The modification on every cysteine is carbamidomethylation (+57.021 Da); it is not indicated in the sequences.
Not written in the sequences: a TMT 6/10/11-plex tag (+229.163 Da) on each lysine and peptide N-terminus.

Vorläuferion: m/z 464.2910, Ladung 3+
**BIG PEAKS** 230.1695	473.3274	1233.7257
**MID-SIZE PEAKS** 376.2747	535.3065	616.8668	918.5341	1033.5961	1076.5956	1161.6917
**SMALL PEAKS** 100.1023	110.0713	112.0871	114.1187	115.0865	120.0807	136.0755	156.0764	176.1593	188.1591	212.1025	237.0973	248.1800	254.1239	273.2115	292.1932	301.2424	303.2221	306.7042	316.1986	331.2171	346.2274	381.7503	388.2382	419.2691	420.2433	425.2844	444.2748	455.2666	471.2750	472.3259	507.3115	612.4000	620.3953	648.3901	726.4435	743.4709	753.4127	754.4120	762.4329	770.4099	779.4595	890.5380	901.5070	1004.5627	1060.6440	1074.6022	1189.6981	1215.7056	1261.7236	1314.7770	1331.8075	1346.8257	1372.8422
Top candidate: TGFINRPK (99%)
Formula: C58[13C]8H109N15[15N]2O15
Monoisotopic mass: 1389.8498 Da
Mass error: +1.0 ppm
Share of listed intensity explained: 46%
Bonds covered: 7 of 7
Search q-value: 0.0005
Taxon: Nematostella vectensis
Precursor neutral mass: 1389.851 Da
Stretches of unproven order: none
Annotation:
| m/z | ion |
|---|---|
| 376.2747 | y1 |
| 473.3274 | y2 |
| 743.4709 | y4 |
| 1060.6440 | y7 |
| 331.2171 | b1 |
| 388.2382 | b2 |
| 535.3065 | b3 |
| 648.3901 | b4 |
| 762.4329 | b5 |
| 918.5341 | b6 |
| 612.4000 | y3-NH3 |
| 306.7042 | y3-NH3^2+ |
| 726.4435 | y4-NH3 |
| 901.5070 | b6-NH3 |
| 303.2221 | a1 |
| 507.3115 | a3 |
| 620.3953 | a4 |
| 890.5380 | a6 |
| 112.0871 | Imm-R-NH3 |
| 120.0807 | Imm-F |
| 230.1695 | intact tag |

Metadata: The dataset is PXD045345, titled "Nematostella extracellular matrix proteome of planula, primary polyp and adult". The sample comes from Nematostella vectensis. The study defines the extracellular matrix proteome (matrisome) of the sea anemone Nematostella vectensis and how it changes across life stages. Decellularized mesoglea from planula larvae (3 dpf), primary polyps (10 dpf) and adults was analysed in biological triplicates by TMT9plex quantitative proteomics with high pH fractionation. Sample details: material: decellularized mesoglea (extracellular matrix). Protein digestion was performed with trypsin. MS instrument: Q Exactive.